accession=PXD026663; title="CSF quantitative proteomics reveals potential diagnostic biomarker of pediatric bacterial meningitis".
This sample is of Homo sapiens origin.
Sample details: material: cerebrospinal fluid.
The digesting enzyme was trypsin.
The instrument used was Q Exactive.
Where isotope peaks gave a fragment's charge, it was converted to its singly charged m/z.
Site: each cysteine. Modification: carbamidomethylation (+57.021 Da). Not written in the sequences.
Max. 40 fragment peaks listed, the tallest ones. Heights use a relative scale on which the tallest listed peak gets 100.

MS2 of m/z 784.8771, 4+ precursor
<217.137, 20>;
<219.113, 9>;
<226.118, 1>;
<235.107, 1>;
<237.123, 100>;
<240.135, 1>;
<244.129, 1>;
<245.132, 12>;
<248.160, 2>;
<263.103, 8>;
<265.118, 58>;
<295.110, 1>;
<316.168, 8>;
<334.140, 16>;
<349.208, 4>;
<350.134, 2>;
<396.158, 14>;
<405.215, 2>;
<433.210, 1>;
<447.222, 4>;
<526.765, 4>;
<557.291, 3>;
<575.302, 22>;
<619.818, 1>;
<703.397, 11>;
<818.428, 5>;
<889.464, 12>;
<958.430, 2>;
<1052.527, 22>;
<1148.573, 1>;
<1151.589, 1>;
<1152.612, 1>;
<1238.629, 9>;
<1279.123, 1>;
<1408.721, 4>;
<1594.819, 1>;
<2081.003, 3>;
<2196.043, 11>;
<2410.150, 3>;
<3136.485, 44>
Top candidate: TYMLAFDVN[Deamidated]DEKNWGLSVYADKPETTK - 70%; or TYMLAFDVNDEKN[Deamidated]WGLSVYADKPETTK - 25%
The doubt is over which residue is modified.
From protein: Alpha-1-acid glycoprotein 1 (ORM1, P02763) | Position in protein: 127-153
Assignments under the best match:
<217.137, 20> int(ML-28);
<219.113, 9> int(AF);
<226.118, 1> unknown;
<235.107, 1> int(YA);
<237.123, 100> a2;
<240.135, 1> unknown;
<244.129, 1> int(DK);
<245.132, 12> int(ML);
<248.160, 2> y2;
<263.103, 8> int(FD);
<265.118, 58> b2;
<295.110, 1> int(YM);
<316.168, 8> int(MLA);
<334.140, 16> int(AFD);
<349.208, 4> y3;
<350.134, 2> int(YAD);
<396.158, 14> b3;
<405.215, 2> unknown;
<433.210, 1> int(AFDV);
<447.222, 4> int(LAFD);
<526.765, 4> y9^2+;
<557.291, 3> y5-18;
<575.302, 22> y5;
<619.818, 1> y11^2+;
<703.397, 11> y6;
<818.428, 5> y7;
<889.464, 12> y8;
<958.430, 2> unknown;
<1052.527, 22> y9;
<1148.573, 1> unknown;
<1151.589, 1> y10;
<1152.612, 1> unknown;
<1238.629, 9> y11;
<1279.123, 1> y22^2+;
<1408.721, 4> y13;
<1594.819, 1> y14;
<2081.003, 3> y18;
<2196.043, 11> y19;
<2410.150, 3> y21;
<3136.485, 44> precursor